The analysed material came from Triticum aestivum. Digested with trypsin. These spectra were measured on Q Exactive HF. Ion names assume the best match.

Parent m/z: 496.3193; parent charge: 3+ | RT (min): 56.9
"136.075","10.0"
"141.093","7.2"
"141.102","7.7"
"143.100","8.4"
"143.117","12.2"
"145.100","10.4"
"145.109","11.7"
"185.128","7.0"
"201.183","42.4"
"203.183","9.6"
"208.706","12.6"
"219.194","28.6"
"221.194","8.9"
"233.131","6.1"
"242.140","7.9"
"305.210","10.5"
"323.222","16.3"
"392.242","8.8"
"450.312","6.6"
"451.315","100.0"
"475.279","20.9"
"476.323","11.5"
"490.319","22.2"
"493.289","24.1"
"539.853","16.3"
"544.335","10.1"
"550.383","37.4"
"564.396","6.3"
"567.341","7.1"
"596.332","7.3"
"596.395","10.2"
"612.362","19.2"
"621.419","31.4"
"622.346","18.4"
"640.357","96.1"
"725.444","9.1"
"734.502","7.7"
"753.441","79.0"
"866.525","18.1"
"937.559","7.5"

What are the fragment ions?
  451.315 y1 +K(itraq8)
  550.383 y2 +V
  621.419 y3 +A
  734.502 y4 +L
  392.242 b1 +(itraq8)-S
  493.289 b2 +T
  640.357 b3 +F
  753.441 b4 +L
  866.525 b5 +L
  937.559 b6 +A
  475.279 b2-H2O
  622.346 b3-H2O
  612.362 a3
  725.444 a4
  185.128 internal-LA
  305.210 tag ion

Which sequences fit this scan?
1. (itraq8)-STFLLAVK(itraq8) [0.99]

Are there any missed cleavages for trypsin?
No.